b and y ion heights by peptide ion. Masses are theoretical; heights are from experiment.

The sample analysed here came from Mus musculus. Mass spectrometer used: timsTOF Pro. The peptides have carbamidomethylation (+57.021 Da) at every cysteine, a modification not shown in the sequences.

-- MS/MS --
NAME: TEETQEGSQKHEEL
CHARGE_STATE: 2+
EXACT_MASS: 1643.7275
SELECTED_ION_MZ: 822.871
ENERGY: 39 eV
m/z|Abund|annotation
360.140|96|b(3)
527.246|43|y(4)
589.246|100|b(5)
655.341|85|y(5)
718.289|49|b(6)
783.400|60|y(6)
862.342|49|b(8)
927.453|91|y(8)
1056.496|49|y(9)

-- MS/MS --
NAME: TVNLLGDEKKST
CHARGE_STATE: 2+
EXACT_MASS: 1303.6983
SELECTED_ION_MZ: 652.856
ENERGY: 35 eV
m/z|Abund|annotation
315.166|98|b(3)
335.193|75|y(3)
428.250|61|b(4)
463.287|100|y(4)
541.334|62|b(5)
592.330|40|y(5)
764.378|31|y(7)
877.463|38|y(8)
990.547|55|y(9)
1104.589|45|y(10)

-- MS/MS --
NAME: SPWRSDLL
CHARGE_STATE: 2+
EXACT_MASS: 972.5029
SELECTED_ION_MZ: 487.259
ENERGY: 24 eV
m/z|Abund|annotation
447.245|18|y(4)
527.273|43|b(4)
603.346|65|y(5)
614.305|46|b(5)
729.331|96|b(6)
789.425|100|y(6)
842.416|91|b(7)
886.478|23|y(7)

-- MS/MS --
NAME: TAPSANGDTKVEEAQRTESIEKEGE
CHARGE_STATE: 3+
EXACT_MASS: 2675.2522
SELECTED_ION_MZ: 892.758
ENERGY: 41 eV
m/z|Abund|annotation
334.124|71|y(3)
357.177|25|b(4)
428.214|31|b(5)
462.219|34|y(4)
542.257|41|b(6)
591.262|100|y(5)
599.278|28|b(7)
686.323|6|b(14)²⁺
688.836|51|y(12)²⁺
714.305|27|b(8)
753.358|43|y(13)²⁺
791.378|25|y(7)
817.879|68|y(14)²⁺
867.413|18|y(15)²⁺
878.927|14|b(17)²⁺
931.461|36|y(16)²⁺
943.448|42|b(10)
981.984|45|y(17)²⁺
986.964|18|b(19)²⁺
1021.468|16|y(9)
1043.506|35|b(20)²⁺
1068.009|32|y(19)²⁺

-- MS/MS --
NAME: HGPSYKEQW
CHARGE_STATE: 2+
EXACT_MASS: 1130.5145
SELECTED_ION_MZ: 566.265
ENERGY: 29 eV
m/z|Abund|annotation
333.156|49|y(2)
379.172|61|b(4)
542.236|52|b(5)
590.293|66|y(4)
670.331|57|b(6)
753.357|46|y(5)
799.373|43|b(7)
840.389|47|y(6)
927.432|57|b(8)
937.441|100|y(7)
994.463|77|y(8)

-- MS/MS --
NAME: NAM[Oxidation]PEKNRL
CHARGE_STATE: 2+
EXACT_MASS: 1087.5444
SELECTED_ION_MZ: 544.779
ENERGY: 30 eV
m/z|Abund|annotation
333.123|66|b(3)
402.246|49|y(3)
430.175|32|b(4)
530.341|30|y(4)
659.383|23|y(5)
756.436|100|y(6)
903.472|32|y(7)
974.509|19|y(8)

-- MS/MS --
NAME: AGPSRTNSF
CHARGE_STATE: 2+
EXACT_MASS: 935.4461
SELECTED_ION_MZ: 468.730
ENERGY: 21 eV
m/z|Abund|annotation
313.151|22|b(4)
367.161|58|y(3)
468.209|41|y(4)
469.252|63|b(5)
570.299|59|b(6)
624.310|32|y(5)
684.342|82|b(7)
711.342|100|y(6)
771.374|90|b(8)
808.395|98|y(7)
865.416|41|y(8)

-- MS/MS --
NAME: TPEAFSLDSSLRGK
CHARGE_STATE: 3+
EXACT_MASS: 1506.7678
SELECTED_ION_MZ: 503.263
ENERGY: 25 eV
m/z|Abund|annotation
381.709|93|y(7)²⁺
399.187|78|b(4)
473.319|57|y(4)
481.767|64|y(9)²⁺
555.301|67|y(10)²⁺
560.352|88|y(5)
590.820|89|y(11)²⁺
633.288|51|b(6)
647.383|72|y(6)
655.341|91|y(12)²⁺
703.867|89|y(13)²⁺
746.372|52|b(7)
762.410|66|y(7)
861.399|39|b(8)
875.495|26|y(8)
962.527|100|y(9)

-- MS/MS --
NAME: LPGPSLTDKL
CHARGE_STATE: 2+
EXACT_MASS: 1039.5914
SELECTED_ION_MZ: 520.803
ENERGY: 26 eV
m/z|Abund|annotation
365.218|21|b(4)
375.224|33|y(3)
452.250|49|b(5)
476.271|66|y(4)
565.334|28|b(6)
589.356|46|y(5)
666.382|31|b(7)
676.388|42|y(6)
773.440|69|y(7)
781.409|53|b(8)
830.462|100|y(8)
909.504|24|b(9)
927.515|54|y(9)

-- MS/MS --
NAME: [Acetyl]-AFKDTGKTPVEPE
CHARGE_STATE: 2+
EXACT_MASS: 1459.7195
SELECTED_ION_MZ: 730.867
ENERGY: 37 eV
m/z|Abund|annotation
389.218|49|b(3)
504.245|40|b(4)
570.277|65|y(5)
799.420|100|y(7)
856.441|59|y(8)
891.457|53|b(8)
957.489|12|y(9)
1072.516|63|y(10)
1087.578|57|b(10)

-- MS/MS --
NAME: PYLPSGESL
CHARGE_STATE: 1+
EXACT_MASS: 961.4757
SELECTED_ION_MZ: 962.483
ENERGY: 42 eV
m/z|Abund|annotation
471.260|47|b(4)
558.292|86|b(5)
589.283|100|y(6)
615.314|50|b(6)
702.367|51|y(7)
744.356|38|b(7)

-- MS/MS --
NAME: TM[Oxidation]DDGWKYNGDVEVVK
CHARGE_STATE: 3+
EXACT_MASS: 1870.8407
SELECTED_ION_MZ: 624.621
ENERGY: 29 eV
m/z|Abund|annotation
364.117|8|b(3)
425.674|45|b(7)²⁺
474.292|57|y(4)
479.144|26|b(4)
507.205|21|b(8)²⁺
511.761|44|y(9)²⁺
564.227|43|b(9)²⁺
573.361|39|y(5)
575.809|59|y(10)²⁺
592.737|52|b(10)²⁺
650.251|42|b(11)²⁺
688.388|26|y(6)
697.359|39|y(12)²⁺
699.785|53|b(12)²⁺
722.245|36|b(6)
745.409|68|y(7)
754.873|56|y(13)²⁺
764.306|55|b(13)²⁺
812.386|100|y(14)²⁺
850.340|64|b(7)
859.452|31|y(8)
885.904|39|y(15)²⁺
1013.403|7|b(8)
1022.515|30|y(9)

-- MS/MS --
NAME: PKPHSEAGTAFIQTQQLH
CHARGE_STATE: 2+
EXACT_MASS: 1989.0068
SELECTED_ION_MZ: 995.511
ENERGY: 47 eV
m/z|Abund|annotation
397.219|41|y(3)
460.267|19|b(4)
525.278|19|y(4)
547.299|39|b(5)
626.326|63|y(5)
676.341|83|b(6)
747.378|59|b(7)
754.384|32|y(6)
804.400|51|b(8)
867.468|100|y(7)
1014.537|29|y(8)